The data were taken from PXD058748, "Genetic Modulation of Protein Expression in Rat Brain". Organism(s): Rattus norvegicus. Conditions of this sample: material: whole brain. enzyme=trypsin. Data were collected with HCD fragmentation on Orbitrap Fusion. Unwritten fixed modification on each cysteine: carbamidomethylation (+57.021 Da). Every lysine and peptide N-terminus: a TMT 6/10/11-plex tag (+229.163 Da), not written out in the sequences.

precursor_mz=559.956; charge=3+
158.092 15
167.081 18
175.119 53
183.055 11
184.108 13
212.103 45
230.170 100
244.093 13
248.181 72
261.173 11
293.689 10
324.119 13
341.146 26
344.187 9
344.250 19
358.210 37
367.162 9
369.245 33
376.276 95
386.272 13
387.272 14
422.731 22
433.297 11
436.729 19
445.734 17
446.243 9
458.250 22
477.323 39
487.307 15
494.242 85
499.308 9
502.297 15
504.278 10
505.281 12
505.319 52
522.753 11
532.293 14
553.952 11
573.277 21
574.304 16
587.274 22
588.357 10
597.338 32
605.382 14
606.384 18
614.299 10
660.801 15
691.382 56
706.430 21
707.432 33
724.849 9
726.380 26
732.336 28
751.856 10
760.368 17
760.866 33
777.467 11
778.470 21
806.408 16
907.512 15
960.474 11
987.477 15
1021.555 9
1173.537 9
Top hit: RPMEEDGEEK
Reliability: very high, 99%
Competing matches: none in contention
PTMs: only the fixed ones
Calculated mass: 1676.8445 Da
Matched intensity: 39%
Cleavages seen: 6 of 9
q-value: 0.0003
Protein: Interleukin enhancer-binding factor 3 (Ilf3, Q9JIL3)
Neutral mass: 1676.846 Da
Assignments: 376.28: y1, 505.32: y2, 691.38: y4, 806.41: y5, 386.27: b1, 436.73: b5++, 987.48: b6, 494.24: b6++, 522.75: b7++, 1173.54: b8, 587.27: b8++, 487.31: y2-H2O, 597.34: b3-NH3, 726.38: b4-NH3, 553.95: p-H2O+++, 230.17: intact tag